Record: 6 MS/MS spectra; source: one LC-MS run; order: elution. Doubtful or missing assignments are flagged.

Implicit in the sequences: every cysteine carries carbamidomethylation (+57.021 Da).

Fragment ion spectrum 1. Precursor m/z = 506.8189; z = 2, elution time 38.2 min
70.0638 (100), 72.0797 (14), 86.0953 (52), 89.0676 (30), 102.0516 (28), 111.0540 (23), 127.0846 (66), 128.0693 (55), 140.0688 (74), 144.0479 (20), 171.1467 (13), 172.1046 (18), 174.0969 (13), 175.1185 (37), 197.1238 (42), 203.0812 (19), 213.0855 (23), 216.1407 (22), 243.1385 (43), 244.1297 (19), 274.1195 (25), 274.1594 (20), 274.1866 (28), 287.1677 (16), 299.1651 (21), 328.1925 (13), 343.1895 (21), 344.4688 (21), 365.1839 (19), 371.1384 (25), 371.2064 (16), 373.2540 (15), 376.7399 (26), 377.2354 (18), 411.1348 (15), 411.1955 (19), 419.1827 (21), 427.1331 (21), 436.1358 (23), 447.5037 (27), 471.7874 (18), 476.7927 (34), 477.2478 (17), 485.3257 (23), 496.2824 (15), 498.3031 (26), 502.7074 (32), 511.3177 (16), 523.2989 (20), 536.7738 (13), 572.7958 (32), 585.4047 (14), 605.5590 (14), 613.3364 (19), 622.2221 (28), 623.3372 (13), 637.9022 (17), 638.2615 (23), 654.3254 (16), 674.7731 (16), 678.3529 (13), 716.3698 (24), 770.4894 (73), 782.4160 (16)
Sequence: AK[Carbamyl]QGIVVVR (fair, 75%); or [Carbamyl]-AKQGIVVVR (speculative, 15%)
The doubt is over which residue is modified.
Interpreted peaks (best match): {"72.0797": "imm V", "86.0953": "imm L/I", "175.1185": "y1", "274.1866": "y2", "371.2064": "b3", "373.2540": "y3", "377.2354": "y7-NH3(2+)", "411.1955": "b4-NH3", "498.3031": "prec-NH3(2+)", "523.2989": "b5-H2O", "585.4047": "y5", "770.4894": "y7"}

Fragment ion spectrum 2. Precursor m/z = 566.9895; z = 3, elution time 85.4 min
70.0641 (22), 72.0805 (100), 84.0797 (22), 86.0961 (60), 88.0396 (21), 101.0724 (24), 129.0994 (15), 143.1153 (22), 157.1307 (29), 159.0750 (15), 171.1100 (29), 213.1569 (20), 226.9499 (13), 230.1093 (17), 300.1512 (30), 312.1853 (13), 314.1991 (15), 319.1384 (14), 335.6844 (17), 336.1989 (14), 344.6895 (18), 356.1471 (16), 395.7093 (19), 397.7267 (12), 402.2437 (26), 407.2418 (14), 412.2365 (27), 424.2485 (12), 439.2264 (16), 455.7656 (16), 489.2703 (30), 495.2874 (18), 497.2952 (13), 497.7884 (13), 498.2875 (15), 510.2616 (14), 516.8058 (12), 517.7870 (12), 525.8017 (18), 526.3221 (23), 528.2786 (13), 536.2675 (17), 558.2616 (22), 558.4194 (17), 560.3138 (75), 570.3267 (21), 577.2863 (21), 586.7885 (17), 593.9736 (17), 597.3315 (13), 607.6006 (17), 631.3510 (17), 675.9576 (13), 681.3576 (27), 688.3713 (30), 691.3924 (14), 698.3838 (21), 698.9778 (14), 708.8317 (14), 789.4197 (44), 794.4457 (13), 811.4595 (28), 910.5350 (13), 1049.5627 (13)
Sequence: GIEGK[Carbamyl]VALVTGAASGIGR (good, 85%)
Interpreted peaks: {"72.0805": "imm V", "86.0961": "imm L/I", "143.1153": "a2", "159.0750": "internal TG", "171.1100": "b2", "213.1569": "internal LV", "300.1512": "b3", "335.6844": "y8-H2O(2+)", "344.6895": "y8(2+)", "397.7267": "b8-NH3(2+)", "402.2437": "y4", "455.7656": "b9(2+)", "489.2703": "y5", "497.2952": "b10-H2O(2+)", "497.7884": "b10-NH3(2+)", "498.2875": "b10-NH3(2+) iso1", "510.2616": "b5-H2O", "525.8017": "b11-H2O(2+)", "528.2786": "b5", "560.3138": "y6", "570.3267": "b12(2+)", "597.3315": "b13-NH3(2+)", "631.3510": "y7", "681.3576": "b7-NH3", "688.3713": "y8", "691.3924": "y15-H2O(2+)", "698.3838": "b7", "789.4197": "y9", "794.4457": "b8-NH3", "811.4595": "b8", "910.5350": "b9"}

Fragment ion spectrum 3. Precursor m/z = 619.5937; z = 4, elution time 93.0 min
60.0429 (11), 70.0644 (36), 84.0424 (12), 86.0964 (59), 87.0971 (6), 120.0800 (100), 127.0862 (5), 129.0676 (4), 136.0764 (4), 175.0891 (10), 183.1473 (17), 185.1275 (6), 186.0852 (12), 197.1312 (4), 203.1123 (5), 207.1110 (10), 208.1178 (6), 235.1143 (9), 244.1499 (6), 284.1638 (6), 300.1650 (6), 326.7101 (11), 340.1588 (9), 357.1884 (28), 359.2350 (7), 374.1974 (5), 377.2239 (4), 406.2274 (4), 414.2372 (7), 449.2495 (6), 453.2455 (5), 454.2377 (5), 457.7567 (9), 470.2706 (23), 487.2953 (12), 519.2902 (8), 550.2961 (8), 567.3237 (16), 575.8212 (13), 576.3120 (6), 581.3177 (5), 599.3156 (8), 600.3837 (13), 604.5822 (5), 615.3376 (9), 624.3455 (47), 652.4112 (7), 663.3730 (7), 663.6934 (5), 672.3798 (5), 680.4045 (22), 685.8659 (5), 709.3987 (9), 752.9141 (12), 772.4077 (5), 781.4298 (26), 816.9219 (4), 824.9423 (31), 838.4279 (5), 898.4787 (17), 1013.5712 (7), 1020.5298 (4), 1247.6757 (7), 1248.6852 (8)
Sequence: GQK[Carbamyl]LPIFSGSGLPHNDLALQIAR (tentative, 60%); or [Carbamyl]-GQKLPIFSGSGLPHNDLALQIAR (speculative, 25%)
The doubt is over which residue is modified.
Interpreted peaks (best match): {"60.0429": "imm S", "70.0644": "imm P", "86.0964": "imm L/I", "120.0800": "imm F", "185.1275": "internal LA", "186.0852": "b2", "244.1499": "y4(2+)", "284.1638": "b5(2+)", "300.1650": "internal QK[Carbamyl]", "340.1588": "b3-NH3", "357.1884": "b3", "359.2350": "y3", "414.2372": "b7(2+)", "449.2495": "b8-NH3(2+)", "453.2455": "b4-NH3", "457.7567": "b8(2+)", "470.2706": "b4", "487.2953": "y4", "550.2961": "y16(3+)", "567.3237": "b5", "575.8212": "y10(2+)", "599.3156": "y17(3+)", "600.3837": "y5", "615.3376": "prec-NH3(4+)", "624.3455": "y11(2+)", "652.4112": "a6", "663.3730": "b13(2+)", "663.6934": "b19(3+)", "672.3798": "y12-NH3(2+)", "680.4045": "b6", "709.3987": "y13(2+)", "752.9141": "y14(2+)", "772.4077": "y15-H2O(2+)", "781.4298": "y15(2+)", "824.9423": "y16(2+)", "898.4787": "y17(2+)", "1013.5712": "y9", "1247.6757": "y11", "1248.6852": "y11 iso1"}

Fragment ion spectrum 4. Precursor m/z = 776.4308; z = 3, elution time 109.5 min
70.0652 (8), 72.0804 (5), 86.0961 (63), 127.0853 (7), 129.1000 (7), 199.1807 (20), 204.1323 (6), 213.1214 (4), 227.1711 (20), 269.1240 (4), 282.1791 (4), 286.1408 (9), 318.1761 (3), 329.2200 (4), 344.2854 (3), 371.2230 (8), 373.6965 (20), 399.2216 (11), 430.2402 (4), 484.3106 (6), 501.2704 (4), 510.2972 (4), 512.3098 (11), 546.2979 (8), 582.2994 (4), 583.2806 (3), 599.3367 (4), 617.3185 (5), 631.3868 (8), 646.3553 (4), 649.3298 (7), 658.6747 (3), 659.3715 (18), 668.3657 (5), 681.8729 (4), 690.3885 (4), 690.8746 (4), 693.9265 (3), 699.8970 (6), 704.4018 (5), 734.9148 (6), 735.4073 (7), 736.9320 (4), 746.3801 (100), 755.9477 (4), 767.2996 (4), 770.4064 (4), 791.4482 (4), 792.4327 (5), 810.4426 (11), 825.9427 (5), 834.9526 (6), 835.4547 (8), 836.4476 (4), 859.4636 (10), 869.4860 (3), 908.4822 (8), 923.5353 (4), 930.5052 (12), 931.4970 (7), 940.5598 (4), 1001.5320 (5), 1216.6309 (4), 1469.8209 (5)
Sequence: ILDGLFPIAK[Carbamyl]GGTAAIPGPFGSGK (good, 90%)
Interpreted peaks: {"70.0652": "imm P", "86.0961": "imm L/I", "129.1000": "y1-H2O", "199.1807": "a2", "204.1323": "y2", "227.1711": "b2", "282.1791": "internal PIA", "286.1408": "internal LDG", "373.6965": "y8(2+)", "399.2216": "b4", "430.2402": "y9(2+)", "484.3106": "a5", "501.2704": "y11(2+)", "510.2972": "internal PIAK[Carbamyl]G", "512.3098": "b5", "649.3298": "y7", "659.3715": "b6", "690.3885": "b14-H2O(2+)", "690.8746": "b14-NH3(2+)", "734.9148": "b15(2+)", "746.3801": "y8", "791.4482": "b16(2+)", "825.9427": "y18-H2O(2+)", "834.9526": "y18(2+)", "835.4547": "y18(2+) iso1", "859.4636": "y9", "908.4822": "y19(2+)", "930.5052": "y10", "940.5598": "b9", "1001.5320": "y11", "1216.6309": "y14"}

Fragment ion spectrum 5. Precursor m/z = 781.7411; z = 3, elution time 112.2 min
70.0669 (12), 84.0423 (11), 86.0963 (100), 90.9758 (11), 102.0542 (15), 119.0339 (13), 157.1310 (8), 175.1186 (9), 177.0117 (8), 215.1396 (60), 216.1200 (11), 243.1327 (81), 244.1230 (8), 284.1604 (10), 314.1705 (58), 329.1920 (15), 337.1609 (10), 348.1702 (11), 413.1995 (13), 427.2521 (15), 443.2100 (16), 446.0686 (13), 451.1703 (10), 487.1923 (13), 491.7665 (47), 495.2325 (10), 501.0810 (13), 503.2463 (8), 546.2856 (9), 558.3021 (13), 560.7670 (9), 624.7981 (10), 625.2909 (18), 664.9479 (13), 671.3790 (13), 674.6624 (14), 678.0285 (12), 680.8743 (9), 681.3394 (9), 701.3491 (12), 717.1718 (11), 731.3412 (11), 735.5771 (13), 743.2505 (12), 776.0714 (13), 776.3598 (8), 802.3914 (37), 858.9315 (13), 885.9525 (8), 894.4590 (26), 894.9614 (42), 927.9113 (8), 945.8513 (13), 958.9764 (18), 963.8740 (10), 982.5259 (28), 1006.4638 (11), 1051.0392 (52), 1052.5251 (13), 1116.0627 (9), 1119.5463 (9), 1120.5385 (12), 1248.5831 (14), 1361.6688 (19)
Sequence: LEALEALDELELPDVIQTPGR and a sodium ion in place of a proton (+21.982 Da), position not fixed by the fragments (good, 90%)
Interpreted peaks: {"70.0669": "imm P", "86.0963": "imm L/I", "102.0542": "imm E", "175.1186": "y1", "215.1396": "a2", "243.1327": "b2", "314.1705": "b3", "329.1920": "y3", "427.2521": "b4", "443.2100": "internal EALE", "491.7665": "y9(2+)", "558.3021": "y5", "671.3790": "y6", "776.0714": "prec-NH3(3+)", "802.3914": "y14(2+)", "858.9315": "y15(2+)", "885.9525": "y16-NH3(2+)", "894.4590": "y16(2+)", "894.9614": "y16(2+) iso1", "958.9764": "y17(2+)", "982.5259": "y9", "1006.4638": "b9", "1051.0392": "y19(2+)", "1119.5463": "b10", "1248.5831": "b11", "1361.6688": "b12"}

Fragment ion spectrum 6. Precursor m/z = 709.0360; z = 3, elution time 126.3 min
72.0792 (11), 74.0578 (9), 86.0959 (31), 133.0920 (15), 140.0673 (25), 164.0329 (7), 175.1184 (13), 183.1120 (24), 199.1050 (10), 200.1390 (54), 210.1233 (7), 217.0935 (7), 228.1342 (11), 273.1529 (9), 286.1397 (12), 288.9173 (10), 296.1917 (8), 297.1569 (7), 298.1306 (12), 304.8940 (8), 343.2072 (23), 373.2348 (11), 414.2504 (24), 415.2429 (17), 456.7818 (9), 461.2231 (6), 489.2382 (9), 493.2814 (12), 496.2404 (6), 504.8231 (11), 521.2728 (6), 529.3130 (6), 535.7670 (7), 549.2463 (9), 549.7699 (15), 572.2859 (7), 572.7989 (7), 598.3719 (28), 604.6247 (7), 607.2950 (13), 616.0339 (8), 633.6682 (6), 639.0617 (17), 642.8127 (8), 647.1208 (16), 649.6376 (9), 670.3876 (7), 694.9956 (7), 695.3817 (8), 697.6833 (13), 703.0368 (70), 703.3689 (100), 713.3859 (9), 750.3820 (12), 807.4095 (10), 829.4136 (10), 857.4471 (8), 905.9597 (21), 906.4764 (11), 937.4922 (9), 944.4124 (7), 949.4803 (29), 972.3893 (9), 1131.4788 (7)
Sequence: QVSPTIIFFDELDALAPAR with a sodium ion in place of a proton (+21.982 Da); the site is not settled (good, 90%)
Interpreted peaks: {"72.0792": "imm V", "86.0959": "imm L/I", "175.1184": "y1", "200.1390": "a2", "210.1233": "b2-H2O", "228.1342": "b2", "286.1397": "internal SPT", "297.1569": "b3-H2O", "343.2072": "y3", "414.2504": "y4", "496.2404": "b5-NH3", "598.3719": "y6", "695.3817": "y7-H2O", "703.0368": "prec-H2O(3+)", "703.3689": "prec-NH3(3+)", "713.3859": "y7", "750.3820": "y13(2+)", "857.4471": "y15(2+)", "905.9597": "y16(2+)", "937.4922": "y9-H2O", "949.4803": "y17(2+)"}

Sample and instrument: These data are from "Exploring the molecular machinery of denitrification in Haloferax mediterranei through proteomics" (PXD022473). Sample from Haloferax mediterranei ATCC 33500. Recorded for this sample: strain: R-4 (ATCC 33500); material: membrane fraction (detergent micelles); genotype: wild type; treatment: anaerobic with 50 mM nitrate (denitrifying); time: 6 days anaerobic incubation; medium: 20% salt water with 0.5% yeast extract; extract: Triton X-100 solubilised membrane proteins; method: reversed-phase peptide LC, positive ESI QTOF, Auto MS/MS. Protein cleavage by trypsin. How were the ions fragmented? By CID.